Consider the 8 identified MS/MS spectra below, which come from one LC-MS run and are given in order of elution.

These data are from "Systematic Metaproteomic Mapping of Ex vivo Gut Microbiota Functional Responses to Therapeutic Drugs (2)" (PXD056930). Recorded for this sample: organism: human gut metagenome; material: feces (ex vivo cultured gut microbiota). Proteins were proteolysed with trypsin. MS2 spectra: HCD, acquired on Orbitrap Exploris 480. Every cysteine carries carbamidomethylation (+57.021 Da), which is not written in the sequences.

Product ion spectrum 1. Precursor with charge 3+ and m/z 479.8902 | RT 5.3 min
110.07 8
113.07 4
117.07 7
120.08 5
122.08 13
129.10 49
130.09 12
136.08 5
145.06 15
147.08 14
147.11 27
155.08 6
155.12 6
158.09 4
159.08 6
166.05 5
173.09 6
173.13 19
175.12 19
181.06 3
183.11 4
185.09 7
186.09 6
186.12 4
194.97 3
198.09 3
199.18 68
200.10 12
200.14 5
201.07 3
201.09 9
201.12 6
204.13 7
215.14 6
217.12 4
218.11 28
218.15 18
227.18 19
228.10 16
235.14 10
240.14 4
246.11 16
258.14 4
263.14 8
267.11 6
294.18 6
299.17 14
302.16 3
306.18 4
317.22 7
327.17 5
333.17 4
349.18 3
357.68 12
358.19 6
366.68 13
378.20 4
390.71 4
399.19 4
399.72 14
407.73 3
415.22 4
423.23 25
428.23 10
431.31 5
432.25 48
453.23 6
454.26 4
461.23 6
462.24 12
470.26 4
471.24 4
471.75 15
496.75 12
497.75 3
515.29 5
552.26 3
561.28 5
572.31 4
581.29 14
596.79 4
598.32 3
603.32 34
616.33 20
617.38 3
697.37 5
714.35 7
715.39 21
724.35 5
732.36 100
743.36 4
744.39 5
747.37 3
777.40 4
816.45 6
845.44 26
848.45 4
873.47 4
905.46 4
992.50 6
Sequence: MNAESGACADKKR
Confidence in the match: probable
Alternative assignments: n/a
Molecular formula: C55H96N20O21S2
Precursor error: -0.9 ppm
Share of listed intensity explained: 7%
Identified fragments: 158.09 = y(1)-NH3, 175.12 = y(1), 431.31 = y(3), 453.23 = y(8)++, 496.75 = y(9)++, 552.26 = y(10)-H2O++, 561.28 = y(10)++, 596.79 = y(11)++, 617.38 = y(5), 777.40 = y(6), 848.45 = y(7), 905.46 = y(8), 992.50 = y(9)

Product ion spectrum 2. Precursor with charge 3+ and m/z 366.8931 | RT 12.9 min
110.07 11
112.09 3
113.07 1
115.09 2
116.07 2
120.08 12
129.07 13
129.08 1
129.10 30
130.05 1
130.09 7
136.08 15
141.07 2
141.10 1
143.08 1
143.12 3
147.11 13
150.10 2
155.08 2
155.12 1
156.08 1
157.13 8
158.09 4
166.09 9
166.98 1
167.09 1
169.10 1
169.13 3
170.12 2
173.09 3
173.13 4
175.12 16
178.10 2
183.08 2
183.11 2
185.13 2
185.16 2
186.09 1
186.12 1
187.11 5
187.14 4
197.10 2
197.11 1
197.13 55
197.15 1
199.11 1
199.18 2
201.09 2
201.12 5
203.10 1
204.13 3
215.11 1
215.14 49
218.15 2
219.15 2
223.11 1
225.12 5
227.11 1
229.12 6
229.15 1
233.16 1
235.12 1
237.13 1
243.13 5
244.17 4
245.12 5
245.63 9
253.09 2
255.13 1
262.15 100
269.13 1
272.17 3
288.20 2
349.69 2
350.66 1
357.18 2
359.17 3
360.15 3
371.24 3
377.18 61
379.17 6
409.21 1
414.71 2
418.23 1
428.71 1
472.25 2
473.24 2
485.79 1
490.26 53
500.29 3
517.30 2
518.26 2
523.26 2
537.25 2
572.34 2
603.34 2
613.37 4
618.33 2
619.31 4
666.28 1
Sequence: KAASKLEVPR
Confidence in the match: probable
Alternative assignments: n/a
Molecular formula: C48H87N15O14
Precursor error: +1.6 ppm
Share of listed intensity explained: 6%
Identified fragments: 112.09 = immonium R-NH3, 158.09 = y(1)-NH3, 175.12 = y(1), 183.11 = b(2)-NH3, 186.12 = y(3)++, 272.17 = y(2), 371.24 = y(3), 485.79 = y(9)++, 500.29 = y(4), 613.37 = y(5)

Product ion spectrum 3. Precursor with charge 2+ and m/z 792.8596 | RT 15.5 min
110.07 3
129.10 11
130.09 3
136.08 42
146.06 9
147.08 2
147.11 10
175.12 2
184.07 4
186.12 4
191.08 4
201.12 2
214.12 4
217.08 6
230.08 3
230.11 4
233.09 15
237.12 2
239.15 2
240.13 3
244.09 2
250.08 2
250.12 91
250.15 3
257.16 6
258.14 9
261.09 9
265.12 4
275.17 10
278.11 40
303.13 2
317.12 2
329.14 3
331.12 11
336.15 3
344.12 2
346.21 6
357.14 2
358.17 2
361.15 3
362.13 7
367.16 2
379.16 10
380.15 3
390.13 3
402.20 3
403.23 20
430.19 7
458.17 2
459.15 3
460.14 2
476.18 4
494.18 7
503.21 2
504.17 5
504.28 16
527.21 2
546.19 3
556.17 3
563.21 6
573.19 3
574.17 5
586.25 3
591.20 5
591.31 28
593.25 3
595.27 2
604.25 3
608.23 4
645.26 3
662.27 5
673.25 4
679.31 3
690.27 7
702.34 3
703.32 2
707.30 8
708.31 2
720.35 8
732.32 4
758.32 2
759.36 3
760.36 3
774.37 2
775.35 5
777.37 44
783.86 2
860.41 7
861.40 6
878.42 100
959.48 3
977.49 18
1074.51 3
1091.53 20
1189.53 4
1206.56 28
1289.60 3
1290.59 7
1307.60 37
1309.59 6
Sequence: NYTDNVTGESTGAQK
Confidence in the match: confident
Alternative assignments: n/a
Molecular formula: C64H101N19O28
Precursor error: -1.1 ppm
Share of listed intensity explained: 81%
Identified fragments: 129.10 = y(1)-H2O, 130.09 = y(1)-NH3, 136.08 = immonium Y, 147.11 = y(1), 186.12 = internal NV-CO, 201.12 = internal VT, 214.12 = internal NV, 217.08 = internal TD, 230.08 = internal DN, 230.11 = internal TGA, 237.12 = internal YT-CO, 250.12 = a(2), 257.16 = y(2)-H2O, 258.14 = y(2)-NH3, 261.09 = b(2)-NH3, 265.12 = internal YT, 275.17 = y(2), 278.11 = b(2), 329.14 = internal DNV, 331.12 = internal TDN, 346.21 = y(3), 358.17 = internal TGAQ, 361.15 = b(3)-H2O, 362.13 = b(3)-NH3, 379.16 = b(3), 403.23 = y(4), 430.19 = internal TDNV, 476.18 = b(4)-H2O, 494.18 = b(4), 504.28 = y(5), 591.20 = b(5)-NH3, 591.31 = y(6), 595.27 = y(12)-NH3++, 608.23 = b(5), 690.27 = b(6)-NH3, 702.34 = y(7)-H2O, 703.32 = y(7)-NH3, 707.30 = b(6), 720.35 = y(7), 759.36 = y(8)-H2O, 777.37 = y(8), 783.86 = p-H2O++, 860.41 = y(9)-H2O, 861.40 = y(9)-NH3, 878.42 = y(9), 959.48 = y(10)-H2O, 977.49 = y(10), 1074.51 = y(11)-NH3, 1091.53 = y(11), 1189.53 = y(12)-NH3, 1206.56 = y(12), 1289.60 = y(13)-H2O, 1307.60 = y(13)

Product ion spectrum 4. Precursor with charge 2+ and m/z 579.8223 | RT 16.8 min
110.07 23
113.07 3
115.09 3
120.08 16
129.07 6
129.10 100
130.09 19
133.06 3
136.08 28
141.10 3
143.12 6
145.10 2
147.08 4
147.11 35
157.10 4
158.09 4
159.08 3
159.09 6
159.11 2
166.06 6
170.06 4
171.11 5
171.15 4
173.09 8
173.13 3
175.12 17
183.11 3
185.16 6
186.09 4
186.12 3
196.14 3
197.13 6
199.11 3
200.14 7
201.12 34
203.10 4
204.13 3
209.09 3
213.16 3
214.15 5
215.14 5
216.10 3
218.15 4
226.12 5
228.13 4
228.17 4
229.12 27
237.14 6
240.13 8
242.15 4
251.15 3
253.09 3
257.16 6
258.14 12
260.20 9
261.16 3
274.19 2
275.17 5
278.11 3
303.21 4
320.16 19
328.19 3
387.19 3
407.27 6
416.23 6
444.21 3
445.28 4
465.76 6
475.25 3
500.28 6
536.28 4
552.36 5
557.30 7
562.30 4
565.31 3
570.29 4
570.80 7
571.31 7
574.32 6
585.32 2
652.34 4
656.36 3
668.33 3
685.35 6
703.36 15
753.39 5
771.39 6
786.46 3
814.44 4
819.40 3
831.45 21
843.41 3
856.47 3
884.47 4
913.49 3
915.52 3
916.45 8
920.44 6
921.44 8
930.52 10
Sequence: DLVKEEGIQK
Confidence in the match: confident
Alternative assignments: n/a
Molecular formula: C50H87N13O18
Precursor error: +0.7 ppm
Share of listed intensity explained: 47%
Identified fragments: 129.10 = y(1)-H2O, 130.09 = y(1)-NH3, 147.11 = y(1), 201.12 = a(2), 229.12 = b(2), 257.16 = y(2)-H2O, 258.14 = y(2)-NH3, 275.17 = y(2), 328.19 = b(3), 416.23 = y(7)++, 444.21 = internal KEEG, 445.28 = y(4), 465.76 = y(8)++, 557.30 = y(5)-NH3, 571.31 = p-NH3++, 574.32 = y(5), 585.32 = b(5), 685.35 = y(6)-H2O, 703.36 = y(6), 771.39 = b(7), 814.44 = y(7)-NH3, 831.45 = y(7), 856.47 = a(8), 884.47 = b(8), 913.49 = y(8)-NH3, 930.52 = y(8)

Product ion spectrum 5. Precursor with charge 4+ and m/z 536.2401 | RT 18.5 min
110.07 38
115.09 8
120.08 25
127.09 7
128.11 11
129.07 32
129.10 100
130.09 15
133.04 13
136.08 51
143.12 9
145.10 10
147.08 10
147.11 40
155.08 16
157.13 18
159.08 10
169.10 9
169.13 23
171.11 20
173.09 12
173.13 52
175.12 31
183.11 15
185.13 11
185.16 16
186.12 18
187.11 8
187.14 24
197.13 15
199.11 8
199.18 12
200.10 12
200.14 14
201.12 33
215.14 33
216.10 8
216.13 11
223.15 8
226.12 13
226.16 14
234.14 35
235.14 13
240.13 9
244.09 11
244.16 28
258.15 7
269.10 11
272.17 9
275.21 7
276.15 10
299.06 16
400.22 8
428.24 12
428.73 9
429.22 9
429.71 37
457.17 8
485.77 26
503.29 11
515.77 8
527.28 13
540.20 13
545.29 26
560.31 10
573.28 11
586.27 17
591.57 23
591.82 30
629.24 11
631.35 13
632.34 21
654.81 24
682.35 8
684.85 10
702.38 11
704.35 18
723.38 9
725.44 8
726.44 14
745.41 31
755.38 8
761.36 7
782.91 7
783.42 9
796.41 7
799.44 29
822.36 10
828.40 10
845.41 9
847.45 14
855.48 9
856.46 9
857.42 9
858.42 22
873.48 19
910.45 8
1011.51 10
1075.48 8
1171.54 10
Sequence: HMGMTAENVCTNETYQKK
Confidence in the match: probable
Alternative assignments: n/a
Molecular formula: C87H140N26O31S3
Precursor error: -1.3 ppm
Share of listed intensity explained: 22%
Identified fragments: 110.07 = immonium H, 129.10 = y(1)-H2O, 130.09 = y(1)-NH3, 133.04 = immonium C(cam), 136.08 = immonium Y, 147.11 = y(1), 269.10 = b(2), 275.21 = y(2), 457.17 = b(4), 540.20 = b(5)-H2O, 586.27 = y(9)++, 629.24 = b(6), 796.41 = y(6), 910.45 = y(7), 1011.51 = y(8), 1171.54 = y(9)

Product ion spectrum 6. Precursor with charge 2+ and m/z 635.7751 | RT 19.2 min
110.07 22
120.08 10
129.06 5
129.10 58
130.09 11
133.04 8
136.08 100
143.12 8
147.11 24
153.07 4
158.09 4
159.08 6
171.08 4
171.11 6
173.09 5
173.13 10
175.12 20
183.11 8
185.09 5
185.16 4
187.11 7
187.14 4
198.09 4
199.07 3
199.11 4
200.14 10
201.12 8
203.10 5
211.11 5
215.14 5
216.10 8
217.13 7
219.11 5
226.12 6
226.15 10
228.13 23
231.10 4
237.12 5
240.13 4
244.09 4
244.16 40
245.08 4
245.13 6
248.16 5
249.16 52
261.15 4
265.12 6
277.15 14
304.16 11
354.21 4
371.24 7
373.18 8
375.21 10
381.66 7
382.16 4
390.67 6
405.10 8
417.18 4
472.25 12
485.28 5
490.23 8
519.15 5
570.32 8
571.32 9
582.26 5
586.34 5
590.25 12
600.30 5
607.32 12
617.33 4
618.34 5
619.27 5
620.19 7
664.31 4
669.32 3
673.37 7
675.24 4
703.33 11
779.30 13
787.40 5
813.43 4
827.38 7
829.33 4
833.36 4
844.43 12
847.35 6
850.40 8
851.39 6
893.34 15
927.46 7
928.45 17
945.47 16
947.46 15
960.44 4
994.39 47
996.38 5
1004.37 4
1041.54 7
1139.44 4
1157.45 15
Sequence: IYTNCEDMPK
Confidence in the match: confident
Alternative assignments: n/a
Molecular formula: C53H83N13O19S2
Precursor error: -1.0 ppm
Share of listed intensity explained: 44%
Identified fragments: 129.10 = y(1)-H2O, 130.09 = y(1)-NH3, 133.04 = immonium C(cam), 136.08 = immonium Y, 147.11 = y(1), 226.15 = y(2)-H2O, 244.16 = y(2), 249.16 = a(2), 277.15 = b(2), 375.21 = y(3), 405.10 = internal CED, 490.23 = y(4), 519.15 = internal NCED, 619.27 = y(5), 779.30 = y(6), 893.34 = y(7), 994.39 = y(8), 1139.44 = y(9)-H2O, 1157.45 = y(9)
Likely interfering peptide: KEDVQCSITGNSTNPVR (3+), giving 175.12 = y(1), 371.24 = y(3), 485.28 = y(4), 600.30 = b(5), 787.40 = y(7), 844.43 = y(8), 847.35 = b(7), 945.47 = y(9), 960.44 = b(8)

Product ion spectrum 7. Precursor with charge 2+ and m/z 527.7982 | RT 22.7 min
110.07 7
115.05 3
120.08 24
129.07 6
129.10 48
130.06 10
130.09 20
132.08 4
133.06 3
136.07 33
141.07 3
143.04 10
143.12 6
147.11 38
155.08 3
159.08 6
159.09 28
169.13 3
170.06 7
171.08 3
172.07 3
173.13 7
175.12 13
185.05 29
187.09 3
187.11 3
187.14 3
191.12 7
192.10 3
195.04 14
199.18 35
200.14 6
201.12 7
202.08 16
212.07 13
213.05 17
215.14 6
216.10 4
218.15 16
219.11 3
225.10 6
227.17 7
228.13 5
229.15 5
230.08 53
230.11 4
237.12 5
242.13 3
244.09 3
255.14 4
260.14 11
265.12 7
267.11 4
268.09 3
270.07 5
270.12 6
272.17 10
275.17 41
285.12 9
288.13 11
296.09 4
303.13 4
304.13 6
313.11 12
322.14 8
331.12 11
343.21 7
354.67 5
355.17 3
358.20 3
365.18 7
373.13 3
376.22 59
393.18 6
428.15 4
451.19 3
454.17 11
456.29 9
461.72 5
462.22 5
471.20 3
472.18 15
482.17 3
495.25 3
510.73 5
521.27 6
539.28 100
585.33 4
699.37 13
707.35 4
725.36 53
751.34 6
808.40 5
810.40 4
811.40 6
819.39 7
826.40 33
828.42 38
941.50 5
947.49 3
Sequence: LIENEIAPR
Confidence in the match: probable
Alternative assignments: n/a
Molecular formula: C46H79N13O15
Precursor error: -0.0 ppm
Share of listed intensity explained: 13%
Identified fragments: 175.12 = y(1), 199.18 = a(2), 227.17 = b(2), 255.14 = y(2)-NH3, 272.17 = y(2), 343.21 = y(3), 456.29 = y(4), 585.33 = y(5), 699.37 = y(6), 810.40 = y(7)-H2O, 828.42 = y(7), 941.50 = y(8)

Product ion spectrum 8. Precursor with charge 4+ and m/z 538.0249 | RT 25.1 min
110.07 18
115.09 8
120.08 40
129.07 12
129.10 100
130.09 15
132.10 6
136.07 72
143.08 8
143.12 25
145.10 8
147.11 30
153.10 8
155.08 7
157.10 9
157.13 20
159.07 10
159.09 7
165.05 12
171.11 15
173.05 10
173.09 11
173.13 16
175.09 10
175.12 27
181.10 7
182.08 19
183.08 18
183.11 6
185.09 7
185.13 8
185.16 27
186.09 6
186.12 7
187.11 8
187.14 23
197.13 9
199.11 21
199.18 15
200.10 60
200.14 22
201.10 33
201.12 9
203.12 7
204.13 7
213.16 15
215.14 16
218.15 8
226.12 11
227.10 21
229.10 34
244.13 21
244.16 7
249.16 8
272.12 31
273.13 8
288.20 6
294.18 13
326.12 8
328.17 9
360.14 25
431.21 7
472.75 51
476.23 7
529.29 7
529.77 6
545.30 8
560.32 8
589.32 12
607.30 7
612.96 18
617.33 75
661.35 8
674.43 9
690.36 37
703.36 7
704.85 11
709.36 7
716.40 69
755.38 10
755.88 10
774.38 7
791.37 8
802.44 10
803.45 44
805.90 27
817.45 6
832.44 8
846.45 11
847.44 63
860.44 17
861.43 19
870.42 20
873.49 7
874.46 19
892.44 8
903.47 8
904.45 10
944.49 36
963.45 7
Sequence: AQIPETTSEFDKEKLQER
Confidence in the match: confident
Alternative assignments: n/a
Molecular formula: C92H149N25O34
Precursor error: +0.3 ppm
Share of listed intensity explained: 15%
Identified fragments: 120.08 = immonium F, 175.12 = y(1), 183.08 = b(2)-NH3, 200.10 = b(2), 545.30 = y(4), 612.96 = y(15)+++, 704.85 = y(11)++, 755.38 = y(12)++, 755.88 = y(12)++ 13C, 802.44 = y(6), 805.90 = y(13)++, 870.42 = y(14)++